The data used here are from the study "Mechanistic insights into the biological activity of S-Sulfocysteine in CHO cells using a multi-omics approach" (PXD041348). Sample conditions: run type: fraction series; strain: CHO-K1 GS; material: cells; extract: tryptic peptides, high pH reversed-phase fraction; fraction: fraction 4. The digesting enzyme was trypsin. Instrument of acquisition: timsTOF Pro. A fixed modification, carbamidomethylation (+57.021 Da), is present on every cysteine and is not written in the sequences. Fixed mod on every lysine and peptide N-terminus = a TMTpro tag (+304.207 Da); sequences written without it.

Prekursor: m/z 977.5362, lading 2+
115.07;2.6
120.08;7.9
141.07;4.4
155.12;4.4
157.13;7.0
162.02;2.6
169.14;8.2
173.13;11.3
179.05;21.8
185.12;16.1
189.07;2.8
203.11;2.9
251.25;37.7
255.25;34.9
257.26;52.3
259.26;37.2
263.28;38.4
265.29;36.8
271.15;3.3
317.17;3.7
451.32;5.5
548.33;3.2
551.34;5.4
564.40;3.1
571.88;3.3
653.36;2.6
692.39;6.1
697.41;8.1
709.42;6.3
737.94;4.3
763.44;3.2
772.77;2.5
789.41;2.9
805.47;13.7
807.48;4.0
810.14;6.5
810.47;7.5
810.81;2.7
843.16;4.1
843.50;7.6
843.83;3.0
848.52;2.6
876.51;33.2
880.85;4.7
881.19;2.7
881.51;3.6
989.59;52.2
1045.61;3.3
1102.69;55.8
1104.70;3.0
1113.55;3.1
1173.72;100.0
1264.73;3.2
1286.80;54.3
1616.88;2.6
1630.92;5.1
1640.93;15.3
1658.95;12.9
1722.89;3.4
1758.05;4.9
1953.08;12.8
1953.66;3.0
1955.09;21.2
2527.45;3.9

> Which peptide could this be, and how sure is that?
GSVGSIALLALMGTTVC
Conf.: 99%

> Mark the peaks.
[(1173.72, "b10"), (1102.69, "b9"), (1286.80, "b11"), (989.59, "b8"), (876.51, "b7"), (179.05, "y1"), (805.47, "b6"), (1658.95, "b15-H2O"), (692.39, "b5"), (1758.05, "b16-H2O"), (548.33, "b3"), (189.07, "internal MG"), (848.52, "a7")]

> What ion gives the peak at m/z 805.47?
The identity of the m/z 805.47 peak is b6: the first 6 residues (GSVGSI), charge 1+.

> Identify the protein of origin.
Glutathione S-transferase 3, mitochondrial (Mgst3, G3HPP3), residues 115 to 131.

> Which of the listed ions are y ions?
y1.

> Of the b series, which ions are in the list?
b3, b5, b6, b7, b8, b9, b10 and b11.